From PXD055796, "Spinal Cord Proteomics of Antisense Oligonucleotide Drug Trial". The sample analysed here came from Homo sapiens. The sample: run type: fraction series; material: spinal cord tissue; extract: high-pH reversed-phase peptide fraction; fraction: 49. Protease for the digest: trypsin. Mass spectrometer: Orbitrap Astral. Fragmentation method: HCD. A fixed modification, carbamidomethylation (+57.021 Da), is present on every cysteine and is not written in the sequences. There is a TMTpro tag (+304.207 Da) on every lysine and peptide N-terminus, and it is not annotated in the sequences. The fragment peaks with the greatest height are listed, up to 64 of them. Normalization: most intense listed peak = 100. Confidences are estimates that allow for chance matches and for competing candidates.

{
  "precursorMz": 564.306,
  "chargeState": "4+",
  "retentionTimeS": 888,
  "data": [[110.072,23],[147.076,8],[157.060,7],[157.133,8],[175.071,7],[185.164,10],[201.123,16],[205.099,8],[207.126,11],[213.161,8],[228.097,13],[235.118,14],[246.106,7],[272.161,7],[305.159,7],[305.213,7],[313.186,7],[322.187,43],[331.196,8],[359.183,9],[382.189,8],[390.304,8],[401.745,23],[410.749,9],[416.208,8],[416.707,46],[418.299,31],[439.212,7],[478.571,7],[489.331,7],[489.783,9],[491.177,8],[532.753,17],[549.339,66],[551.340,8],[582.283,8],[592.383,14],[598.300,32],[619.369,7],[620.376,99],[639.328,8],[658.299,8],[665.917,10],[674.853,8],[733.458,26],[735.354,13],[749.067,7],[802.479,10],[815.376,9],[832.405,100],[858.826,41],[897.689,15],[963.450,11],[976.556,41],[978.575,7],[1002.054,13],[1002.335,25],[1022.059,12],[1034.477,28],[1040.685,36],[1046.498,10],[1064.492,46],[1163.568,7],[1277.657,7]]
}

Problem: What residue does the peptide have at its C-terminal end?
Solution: Arginine, i.e. R.

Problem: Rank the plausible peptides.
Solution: LMALSSAIVTMPHFEFR
Match confidence: 0.99

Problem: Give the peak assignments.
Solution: 322.187: y2, 598.300: y4, 735.354: y5, 832.405: y6, 416.707: y6^2, 963.450: y7, 1064.492: y8, 532.753: y8^2, 1163.568: y9, 582.283: y9^2, 418.299: b1, 549.339: b2, 620.376: b3, 733.458: b4, 978.575: b7, 305.159: y2-17, 359.183: y5-18^2, 815.376: y6-17, 1046.498: y8-18, 802.479: b5-18, 390.304: a1, 592.383: a3, 147.076: int SS-28, 157.060: int SS-18, 175.071: int SS, 185.164: int IV-28, 201.123: int LS, 207.126: int PH-28, 213.161: int IV, 228.097: int SSA-18, 235.118: int PH, 246.106: int SSA, 272.161: int ALS, 382.189: int PHF, 658.299: int PHFEF, 110.072: Imm-H, 305.213: tag ion

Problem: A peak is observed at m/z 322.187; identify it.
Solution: m/z 322.187 is due to y2, that is, the last 2 residues (FR), charge 1+.

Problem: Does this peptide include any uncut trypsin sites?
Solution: No.

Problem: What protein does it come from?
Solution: Phosphatidylinositol 3,4,5-trisphosphate-dependent Rac exchanger 1 protein (PREX1, Q8TCU6), residues 904 to 920.

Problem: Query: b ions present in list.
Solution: b1, b2, b3, b4 and b7.